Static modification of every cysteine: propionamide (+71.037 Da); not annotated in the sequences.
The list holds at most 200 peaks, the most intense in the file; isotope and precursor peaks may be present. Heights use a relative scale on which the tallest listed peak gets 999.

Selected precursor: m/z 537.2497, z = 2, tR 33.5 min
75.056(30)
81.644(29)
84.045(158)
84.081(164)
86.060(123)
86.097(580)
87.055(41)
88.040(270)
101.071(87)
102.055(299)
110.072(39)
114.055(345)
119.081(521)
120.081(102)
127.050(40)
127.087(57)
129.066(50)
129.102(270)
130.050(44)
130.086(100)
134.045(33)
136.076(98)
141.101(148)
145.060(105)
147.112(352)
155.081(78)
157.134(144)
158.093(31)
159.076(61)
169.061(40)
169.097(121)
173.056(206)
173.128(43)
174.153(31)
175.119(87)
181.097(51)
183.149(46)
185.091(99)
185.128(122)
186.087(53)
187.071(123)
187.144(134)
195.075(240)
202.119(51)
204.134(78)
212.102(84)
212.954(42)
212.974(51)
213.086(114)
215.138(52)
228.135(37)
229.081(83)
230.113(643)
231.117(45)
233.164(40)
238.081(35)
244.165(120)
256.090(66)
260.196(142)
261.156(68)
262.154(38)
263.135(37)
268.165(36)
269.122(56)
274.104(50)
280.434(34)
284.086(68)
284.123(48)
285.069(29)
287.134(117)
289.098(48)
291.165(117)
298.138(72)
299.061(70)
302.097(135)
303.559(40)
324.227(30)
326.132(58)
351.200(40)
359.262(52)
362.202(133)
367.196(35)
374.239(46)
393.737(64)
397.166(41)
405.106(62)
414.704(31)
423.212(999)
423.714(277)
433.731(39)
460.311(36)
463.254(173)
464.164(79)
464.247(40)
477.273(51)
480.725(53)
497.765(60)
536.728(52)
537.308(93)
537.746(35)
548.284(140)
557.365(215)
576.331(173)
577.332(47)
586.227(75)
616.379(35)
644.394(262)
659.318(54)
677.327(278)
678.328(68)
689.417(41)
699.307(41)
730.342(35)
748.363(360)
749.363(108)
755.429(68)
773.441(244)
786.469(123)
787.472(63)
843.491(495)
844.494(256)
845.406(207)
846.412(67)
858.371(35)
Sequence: (ac)-ADPAECNIK
Est. probability: 99%
Other candidates: none found
Modifications: acetylation on the N-terminus
Formula: C44H72N12O17S
Calculated mass: 1072.4859 Da
Mass error: -1.0 ppm
Intensity explained: 39%
Bonds covered: 8 of 8
Protein match: Kinesin-like protein (KIF5B, A0A3Q1MXL6)
Protein positions: 2-10
Organism: Bos taurus
Observed mass: 1072.485 Da
Stretches of unproven order: none
Labelled peaks:
imm E-H2O 84.045
imm K-NH3 84.081
a_1 86.060
imm L/I 86.097
imm N 87.055
imm D 88.040
imm E 102.055
b_1 114.055
y_1-H2O 129.102
y_1-NH3 130.086
y_1 147.112
b_2 229.081
y_2 260.196
internal DPA 284.123
a_3 298.138
b_3 326.132
y_3 374.239
b_4 397.166
y_7²⁺ 423.212
y_7²⁺ M+1 423.714
y_8²⁺ 480.725
y_4 548.284
internal PAECN 586.227
y_5-H2O 659.318
y_5 677.327
y_5 M+1 678.328
internal PAECNI 699.307
y_6 748.363
y_6 M+1 749.363
Likely also present: TQGPILTASGK [z=2] - y_2 204.134, b_2 230.113, b_3 287.134, y_3 291.165, y_4 362.202, y_6 576.331, y_7 689.417, y_8 786.469, y_9 843.491

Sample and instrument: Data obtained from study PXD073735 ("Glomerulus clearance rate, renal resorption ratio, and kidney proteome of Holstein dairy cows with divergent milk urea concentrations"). Species: Bos taurus. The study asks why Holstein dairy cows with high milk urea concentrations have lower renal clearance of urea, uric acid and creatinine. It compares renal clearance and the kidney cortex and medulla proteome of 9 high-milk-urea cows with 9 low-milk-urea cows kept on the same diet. Experimental condition: strain: German Holstein; material: kidney cortex and medulla; medium: total mixed ration, 15% crude protein. The protease here was trypsin. Measurements were performed with Q Exactive HF as the instrument.